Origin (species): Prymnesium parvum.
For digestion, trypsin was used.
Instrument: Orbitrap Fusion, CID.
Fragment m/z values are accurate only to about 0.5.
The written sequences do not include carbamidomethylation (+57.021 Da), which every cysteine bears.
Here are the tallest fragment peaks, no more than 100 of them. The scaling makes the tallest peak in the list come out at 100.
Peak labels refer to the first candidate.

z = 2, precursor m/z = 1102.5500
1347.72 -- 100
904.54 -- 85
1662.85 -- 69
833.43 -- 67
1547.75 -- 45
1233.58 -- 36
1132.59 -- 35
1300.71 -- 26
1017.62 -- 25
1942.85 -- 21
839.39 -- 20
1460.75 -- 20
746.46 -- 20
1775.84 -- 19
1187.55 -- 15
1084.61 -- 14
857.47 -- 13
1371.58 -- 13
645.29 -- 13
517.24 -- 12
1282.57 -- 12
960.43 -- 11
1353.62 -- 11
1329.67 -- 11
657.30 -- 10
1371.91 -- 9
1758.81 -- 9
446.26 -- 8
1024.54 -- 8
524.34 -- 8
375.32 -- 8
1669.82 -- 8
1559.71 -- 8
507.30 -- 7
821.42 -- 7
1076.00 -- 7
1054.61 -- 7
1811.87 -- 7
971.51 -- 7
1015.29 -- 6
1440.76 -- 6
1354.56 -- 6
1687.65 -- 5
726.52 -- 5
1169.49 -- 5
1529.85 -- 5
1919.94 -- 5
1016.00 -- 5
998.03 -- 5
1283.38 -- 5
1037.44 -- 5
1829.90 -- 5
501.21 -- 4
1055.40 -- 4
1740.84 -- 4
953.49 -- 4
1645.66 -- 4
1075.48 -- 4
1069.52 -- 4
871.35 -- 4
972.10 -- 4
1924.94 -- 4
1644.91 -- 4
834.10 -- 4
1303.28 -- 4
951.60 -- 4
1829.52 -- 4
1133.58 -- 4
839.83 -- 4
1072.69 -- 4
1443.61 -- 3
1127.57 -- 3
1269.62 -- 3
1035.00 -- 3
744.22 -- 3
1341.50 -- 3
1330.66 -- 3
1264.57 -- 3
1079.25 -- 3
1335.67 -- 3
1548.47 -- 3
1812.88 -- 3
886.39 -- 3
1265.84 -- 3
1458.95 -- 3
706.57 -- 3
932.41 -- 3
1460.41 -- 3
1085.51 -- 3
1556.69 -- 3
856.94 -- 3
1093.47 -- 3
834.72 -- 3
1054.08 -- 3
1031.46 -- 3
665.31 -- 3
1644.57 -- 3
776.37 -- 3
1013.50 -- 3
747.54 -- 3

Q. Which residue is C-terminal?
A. K = lysine.

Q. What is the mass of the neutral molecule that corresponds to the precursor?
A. (m/z − 1.00728) × 2 = 2203.085 Da.

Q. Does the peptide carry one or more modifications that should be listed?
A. The answer is no.

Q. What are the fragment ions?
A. 375.32 = y3, 446.26 = y4, 517.24 = y5, 645.29 = y6, 746.46 = y7, 833.43 = y8, 904.54 = y9, 1017.62 = y10, 1132.59 = y11, 1233.58 = y12, 1347.72 = y13, 1460.75 = y14, 1547.75 = y15, 1662.85 = y16, 1775.84 = y17, 1919.94 = y19, 960.43 = y19++, 1024.54 = y20++, 657.30 = b7, 744.22 = b8, 857.47 = b9, 971.51 = b10, 1187.55 = b12, 1300.71 = b13, 1371.58 = b14, 1559.71 = b16, 1758.81 = b18, 1829.90 = b19, 1942.85 = b20, 886.39 = y9-H2O, 1329.67 = y13-H2O, 1529.85 = y15-H2O, 524.34 = b6-H2O, 839.39 = b9-H2O, 953.49 = b10-H2O, 1054.61 = b11-H2O, 1169.49 = b12-H2O, 1282.57 = b13-H2O, 1353.62 = b14-H2O, 1440.76 = b15-H2O, 1669.82 = b17-H2O, 1740.84 = b18-H2O, 1811.87 = b19-H2O, 1924.94 = b20-H2O, 747.54 = y7 isotope, 1133.58 = y11 isotope, 1283.38 = b13-H2O isotope

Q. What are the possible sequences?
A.
#1 GVQGSIDSLNTDIASTQAALDK	very strong

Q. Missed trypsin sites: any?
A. None were missed.

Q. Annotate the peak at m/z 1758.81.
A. m/z 1758.81: b18, the first 18 residues (GVQGSIDSLNTDIASTQA), charge 1+.

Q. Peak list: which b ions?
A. b7, b8, b9, b10, b12, b13, b14, b16, b18, b19 and b20.

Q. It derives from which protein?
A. TolA protein (AB1Y20_022937, A0AB34JES2), residues 477 to 498.